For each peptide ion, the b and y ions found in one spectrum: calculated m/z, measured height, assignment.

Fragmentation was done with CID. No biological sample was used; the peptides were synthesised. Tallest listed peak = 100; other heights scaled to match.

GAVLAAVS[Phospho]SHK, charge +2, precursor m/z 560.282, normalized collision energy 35
228.134/69 <b(3)>
284.172/4 <y(2)>
341.218/54 <b(4)>
371.204/24 <y(3)>
390.176/7 <y(7)++>
412.255/98 <b(5)>
446.718/41 <y(8)++>
483.293/100 <b(6)>
487.229/23 <b(10)++>
496.252/36 <y(9)++>
531.771/44 <y(10)++>
538.202/83 <y(4)>
582.361/34 <b(7)>
637.271/38 <y(5)>
708.308/93 <y(6)>
749.359/7 <b(8)>
779.345/97 <y(7)>
836.391/2 <b(9)>
892.429/40 <y(8)>
973.450/17 <b(10)>
991.497/8 <y(9)>

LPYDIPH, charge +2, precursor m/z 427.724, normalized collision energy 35
156.077/3 <y(1)>
211.144/7 <b(2)>
253.130/4 <y(2)>
322.656/8 <y(5)++>
366.214/4 <y(3)>
371.182/100 <y(6)++>
374.207/2 <b(3)>
481.241/5 <y(4)>
489.234/3 <b(4)>
602.318/2 <b(5)>
644.304/25 <y(5)>
699.371/1 <b(6)>
741.357/8 <y(6)>

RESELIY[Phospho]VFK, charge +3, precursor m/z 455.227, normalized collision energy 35
147.113/6 <y(1)>
187.095/1 <b(3)++>
286.151/2 <b(2)>
294.181/21 <y(2)>
308.158/18 <b(5)++>
318.643/7 <y(4)++>
364.701/55 <b(6)++>
373.183/4 <b(3)>
375.185/68 <y(5)++>
393.250/17 <y(3)>
431.727/36 <y(6)++>
486.215/27 <b(7)++>
496.249/3 <y(7)++>
502.226/36 <b(4)>
535.750/14 <b(8)++>
539.765/2 <y(8)++>
604.286/8 <y(9)++>
609.284/8 <b(9)++>
615.310/99 <b(5)>
636.279/100 <y(4)>
728.394/4 <b(6)>
749.363/23 <y(5)>
862.447/2 <y(6)>
971.423/4 <b(7)>
1070.492/1 <b(8)>

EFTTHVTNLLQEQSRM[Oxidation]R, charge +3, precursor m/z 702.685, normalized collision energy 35
347.177/3 <y(5)++>
522.261/13 <b(9)++>
532.269/6 <y(8)++>
588.811/10 <y(9)++>
616.273/13 <b(5)>
642.833/10 <b(11)++>
645.833/16 <y(10)++>
693.346/58 <y(5)>
696.357/90 <y(11)++>
715.341/6 <b(6)>
745.891/100 <y(12)++>
814.899/65 <b(14)++>
816.389/6 <b(7)>
864.944/52 <y(14)++>
915.468/58 <y(15)++>
966.468/3 <b(16)++>

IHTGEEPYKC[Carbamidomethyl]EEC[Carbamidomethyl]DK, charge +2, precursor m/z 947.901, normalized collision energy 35
352.198/9 <b(3)>
422.170/11 <y(3)>
538.262/12 <b(5)>
551.213/10 <y(4)>
614.752/4 <y(9)++>
667.305/34 <b(6)>
679.274/2 <y(10)++>
680.256/9 <y(5)>
737.319/6 <b(12)++>
764.357/1 <b(7)>
772.306/8 <y(12)++>
817.335/5 <b(13)++>
822.829/100 <y(13)++>
840.286/28 <y(6)>
874.848/71 <b(14)++>
891.359/40 <y(14)++>
927.421/9 <b(8)>
968.381/13 <y(7)>
1055.516/13 <b(9)>
1131.445/3 <y(8)>
1215.546/2 <b(10)>
1228.497/71 <y(9)>
1344.589/12 <b(11)>
1357.540/20 <y(10)>
1473.631/11 <b(12)>
1486.583/5 <y(11)>
1543.604/25 <y(12)>
1633.662/2 <b(13)>
1644.652/25 <y(13)>
1748.689/3 <b(14)>

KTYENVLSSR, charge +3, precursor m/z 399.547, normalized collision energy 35
175.119/8 <y(1)>
231.637/31 <y(4)++>
262.151/7 <y(2)>
281.171/2 <y(5)++>
318.653/4 <b(5)++>
338.193/3 <y(6)++>
349.183/73 <y(3)>
368.187/63 <b(6)++>
393.213/27 <b(3)>
402.714/1 <y(7)++>
424.729/89 <b(7)++>
462.267/100 <y(4)>
468.245/11 <b(8)++>
484.246/5 <y(8)++>
511.761/2 <b(9)++>
522.256/3 <b(4)>
534.770/2 <y(9)++>
561.336/2 <y(5)>
636.299/29 <b(5)>
735.367/43 <b(6)>

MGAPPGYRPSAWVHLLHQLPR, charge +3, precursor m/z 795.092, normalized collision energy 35
260.106/4 <b(3)>
272.172/8 <y(2)>
325.690/4 <y(5)++>
357.159/4 <b(4)>
385.256/14 <y(3)>
438.774/4 <y(7)++>
507.304/34 <y(8)++>
513.314/24 <y(4)>
556.838/14 <y(9)++>
636.303/10 <b(12)++>
649.878/6 <y(10)++>
650.373/100 <y(5)>
674.297/4 <b(7)>
685.837/18 <b(13)++>
728.912/4 <y(12)++>
754.367/86 <b(14)++>
763.457/94 <y(6)>
777.439/22 <y(13)++>
810.909/74 <b(15)++>
830.398/2 <b(8)>
855.489/4 <y(14)++>
867.451/62 <b(16)++>
876.541/58 <y(7)>
927.451/10 <b(9)>
935.980/24 <b(17)++>
937.021/12 <y(15)++>
965.532/10 <y(16)++>
1000.010/30 <b(18)++>
1013.600/66 <y(8)>
1014.483/76 <b(10)>
1056.552/46 <b(19)++>
1062.584/64 <y(18)++>
1085.520/6 <b(11)>
1105.078/4 <b(20)++>
1112.669/8 <y(9)>
1126.614/24 <y(20)++>
1271.599/8 <b(12)>
1370.667/34 <b(13)>
1507.726/2 <b(14)>